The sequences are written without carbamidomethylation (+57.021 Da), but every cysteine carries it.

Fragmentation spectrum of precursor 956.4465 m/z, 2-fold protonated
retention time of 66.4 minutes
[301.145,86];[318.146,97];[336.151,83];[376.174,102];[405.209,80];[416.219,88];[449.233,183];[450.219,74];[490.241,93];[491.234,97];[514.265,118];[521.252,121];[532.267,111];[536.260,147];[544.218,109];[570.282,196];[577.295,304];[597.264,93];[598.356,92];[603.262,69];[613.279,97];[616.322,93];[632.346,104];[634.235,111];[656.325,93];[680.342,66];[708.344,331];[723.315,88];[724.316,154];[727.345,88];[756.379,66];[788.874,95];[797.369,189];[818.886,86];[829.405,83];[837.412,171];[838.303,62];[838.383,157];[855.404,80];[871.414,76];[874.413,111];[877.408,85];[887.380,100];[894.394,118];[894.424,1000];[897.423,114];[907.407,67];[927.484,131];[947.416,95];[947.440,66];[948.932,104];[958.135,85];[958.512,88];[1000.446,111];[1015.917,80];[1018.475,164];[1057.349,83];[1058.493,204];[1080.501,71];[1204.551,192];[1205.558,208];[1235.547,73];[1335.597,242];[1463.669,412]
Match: ATYLQMFYPNNGPHMK
Confidence in the match: high
Alternatives: none close
Chemical formula: C87H126N22O23S2
Theoretical neutral mass: 1910.8808 Da
Mass error: -1.2 ppm
Share of listed intensity explained: 47%
Bond coverage: 7 of 15
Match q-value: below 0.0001
Precursor neutral mass: 1910.878 Da
Order taken from the database: A1-Y3, N10-K16
Peak identities: b3-H2O at 318.146, b3 at 336.151, b4 at 449.233, b5 at 577.295, a6 at 680.342, b6 at 708.344, y13++ at 788.874, y7 at 797.369, b7-NH3 at 838.383, b7 at 855.404, y8-NH3 at 877.408, y8 at 894.424, prec-H2O++ at 947.440, b8-H2O at 1000.446, b8 at 1018.475, y10 at 1204.551, y10 isotope at 1205.558, y11 at 1335.597, y12 at 1463.669

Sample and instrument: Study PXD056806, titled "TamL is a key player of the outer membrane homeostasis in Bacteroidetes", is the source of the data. The sample was sourced from Flavobacterium johnsoniae. Recorded for this sample: medium: CYE medium. The proteins had been digested by trypsin. The peptides were measured on timsTOF Pro.